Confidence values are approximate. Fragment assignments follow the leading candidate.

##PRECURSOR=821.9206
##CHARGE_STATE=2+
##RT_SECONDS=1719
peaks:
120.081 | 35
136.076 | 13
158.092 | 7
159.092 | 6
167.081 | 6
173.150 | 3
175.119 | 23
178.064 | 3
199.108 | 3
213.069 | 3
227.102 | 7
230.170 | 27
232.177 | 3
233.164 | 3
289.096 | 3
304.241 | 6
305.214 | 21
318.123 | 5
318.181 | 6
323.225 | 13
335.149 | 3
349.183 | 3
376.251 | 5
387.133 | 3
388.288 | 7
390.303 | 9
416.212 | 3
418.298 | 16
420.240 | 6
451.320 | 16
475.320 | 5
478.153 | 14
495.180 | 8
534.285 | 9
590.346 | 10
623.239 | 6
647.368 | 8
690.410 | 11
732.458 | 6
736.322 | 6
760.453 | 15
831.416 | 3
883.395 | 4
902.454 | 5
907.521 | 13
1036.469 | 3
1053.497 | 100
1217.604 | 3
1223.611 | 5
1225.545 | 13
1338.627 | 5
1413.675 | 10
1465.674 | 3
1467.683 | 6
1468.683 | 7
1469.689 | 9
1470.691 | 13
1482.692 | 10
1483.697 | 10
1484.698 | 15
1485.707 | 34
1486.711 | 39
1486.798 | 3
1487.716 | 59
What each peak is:
175.12: y1 +R
335.15: y2 +C(cam)
495.18: y3 +C(cam)
623.24: y4 +Q
736.32: y5 +L
883.40: y6 +F
1053.50: y8 +GL
1225.55: y10 +GD
418.30: b1 +(tmtpro)-L
475.32: b2 +G
590.35: b3 +D
647.37: b4 +G
760.45: b5 +L
907.52: b6 +F
158.09: y1-NH3
318.12: y2-NH3
478.15: y3-NH3
1036.47: y8-NH3
390.30: a1
732.46: a5
289.10: int QC(cam)
318.18: int GLF
120.08: Imm-F
305.21: tag ion
First choice: (tmtpro)-LGDGLFLQC(cam)C(cam)R [99%]
Elemental formula: C64[13C]7H116N18[15N]2O20S2; Monoisotopic mass: 1641.8292 Da; Precursor error: -1.5 ppm; Matched intensity: 46%; Bonds covered: 10 of 10; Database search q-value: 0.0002; From protein: Isocitrate dehydrogenase [NAD] subunit gamma 1, mitochondrial (Idh3g, P70404); Location: 227-237; Taxon: Mus musculus; Neutral mass: 1641.827 Da; Stretches of unproven order: none

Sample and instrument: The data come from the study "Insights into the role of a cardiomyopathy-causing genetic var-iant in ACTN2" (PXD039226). Sample organism: Mus musculus. Experimental condition: strain: C57BL/6J; material: embryonic heart ventricle; time: embryonic day 15.5; multiplexed genotypes: wild type and homozygous Actn2 p.Met228Thr (6 each). Digestion was done with trypsin. The experiment used Q Exactive HF as its mass spectrometer.